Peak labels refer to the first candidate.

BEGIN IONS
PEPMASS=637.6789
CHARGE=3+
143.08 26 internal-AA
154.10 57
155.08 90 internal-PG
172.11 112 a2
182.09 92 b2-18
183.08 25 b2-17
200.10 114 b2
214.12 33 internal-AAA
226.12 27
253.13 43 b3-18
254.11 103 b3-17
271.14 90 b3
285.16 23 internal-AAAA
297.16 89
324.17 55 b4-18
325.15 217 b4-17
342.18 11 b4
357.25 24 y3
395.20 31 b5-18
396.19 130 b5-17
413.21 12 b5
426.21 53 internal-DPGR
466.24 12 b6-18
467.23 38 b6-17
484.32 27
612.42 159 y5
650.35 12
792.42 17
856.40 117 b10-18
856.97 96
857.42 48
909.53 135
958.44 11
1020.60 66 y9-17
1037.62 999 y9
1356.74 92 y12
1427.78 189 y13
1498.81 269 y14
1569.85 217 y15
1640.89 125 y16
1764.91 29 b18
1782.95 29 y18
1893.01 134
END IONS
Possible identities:
1) QAAAAAAGFDPGRDVRPLK	99%
Elemental formula: C83H135N27O25
Mass error: +1.4 ppm
Share of listed intensity explained: 85%
Cleavages seen: 11 of 18
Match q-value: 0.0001
Organism: Nitrososphaera viennensis
Precursor neutral mass: 1910.015 Da
Stretches of unproven order: G8-D10, P11-D14, V15-R16, P17-L18

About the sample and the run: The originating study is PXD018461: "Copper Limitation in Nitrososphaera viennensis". The specimen is from Nitrososphaera viennensis EN76. Sample details: strain: EN76; material: cells; treatment: copper limitation (TETA chelator); time: 13 days; extract: TRIzol protein extract. Proteins were proteolysed with trypsin. Measured on Q Exactive Plus. Charge deconvolution was applied to those fragments whose charge was readable.